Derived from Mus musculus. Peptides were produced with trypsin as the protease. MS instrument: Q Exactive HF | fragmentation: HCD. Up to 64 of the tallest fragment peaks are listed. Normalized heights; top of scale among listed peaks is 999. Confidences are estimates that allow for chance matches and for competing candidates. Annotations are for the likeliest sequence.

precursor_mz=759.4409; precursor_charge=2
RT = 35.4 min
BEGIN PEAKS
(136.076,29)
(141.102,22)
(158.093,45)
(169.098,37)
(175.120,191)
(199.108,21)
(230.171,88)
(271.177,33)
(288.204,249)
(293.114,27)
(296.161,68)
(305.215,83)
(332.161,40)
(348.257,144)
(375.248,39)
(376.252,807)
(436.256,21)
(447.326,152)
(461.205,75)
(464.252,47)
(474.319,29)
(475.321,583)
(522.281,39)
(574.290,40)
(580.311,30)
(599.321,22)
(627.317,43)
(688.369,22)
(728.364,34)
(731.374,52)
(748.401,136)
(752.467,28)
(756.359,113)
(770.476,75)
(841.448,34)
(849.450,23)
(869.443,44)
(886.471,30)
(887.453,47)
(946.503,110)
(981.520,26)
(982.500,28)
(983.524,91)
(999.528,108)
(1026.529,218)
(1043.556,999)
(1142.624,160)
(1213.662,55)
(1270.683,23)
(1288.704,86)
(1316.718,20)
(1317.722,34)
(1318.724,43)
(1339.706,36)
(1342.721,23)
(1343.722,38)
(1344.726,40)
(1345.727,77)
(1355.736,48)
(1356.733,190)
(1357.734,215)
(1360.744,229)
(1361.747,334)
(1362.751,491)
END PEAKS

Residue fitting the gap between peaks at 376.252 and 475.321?
Subtraction gives 99.069, which matches the residue mass of valine (V) (99.068).

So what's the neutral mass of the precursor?
The m/z less the proton mass (1.00728), all multiplied by 2, is 1516.867 Da.

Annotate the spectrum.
{"y1 +R": 175.12, "y2 +L": 288.20, "y4 +YE": 580.31, "y6 +PA": 748.40, "y7 +T": 849.45, "y8 +P": 946.50, "y9 +P": 1043.56, "y9²⁺": 522.28, "y10 +V": 1142.62, "b1 +[+304.2071]-A": 376.25, "b2 +V": 475.32, "b5 +PPT": 770.48, "y1-NH3": 158.09, "y2-NH3": 271.18, "y6-NH3": 731.37, "y9-NH3": 1026.53, "b5-H2O": 752.47, "a1": 348.26, "a2": 447.33, "internal-PA-CO": 141.10, "internal-PA": 169.10, "internal-PT": 199.11, "internal-YE": 293.11, "internal-PPT": 296.16, "internal-PAY": 332.16, "internal-PAYE": 461.21, "internal-PPTPA": 464.25, "internal-PAYEL": 574.29, "internal-PPTPAY": 627.32, "Y immonium": 136.08, "tag ion": 305.22}

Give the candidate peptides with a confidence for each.
[+304.2071]-AVPPTPAYELR
Match probability: 0.99
Close rivals: none

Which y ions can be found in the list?
y1, y2, y4, y6, y7, y8, y9 and y10.

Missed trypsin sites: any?
There are none.